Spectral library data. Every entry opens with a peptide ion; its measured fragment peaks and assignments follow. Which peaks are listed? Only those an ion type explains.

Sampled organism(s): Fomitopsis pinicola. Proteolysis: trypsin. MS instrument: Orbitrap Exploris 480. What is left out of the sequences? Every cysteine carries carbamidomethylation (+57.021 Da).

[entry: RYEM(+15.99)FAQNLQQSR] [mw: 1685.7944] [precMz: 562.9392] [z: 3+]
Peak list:
ion at 120.081, 1.000 (imm(F))
ion at 175.119, 0.225 (y1)
ion at 298.628, 0.127 (b4^2)
ion at 449.214, 0.160 (b3)
ion at 518.265, 0.353 (y4)
ion at 596.248, 0.453 (b4)
ion at 631.355, 0.226 (y5)
ion at 743.318, 0.324 (b5)
ion at 745.394, 0.369 (y6)
ion at 814.358, 0.128 (b6)
ion at 856.425, 0.185 (y7-17)
ion at 873.462, 0.219 (y7)
Reliability: 99%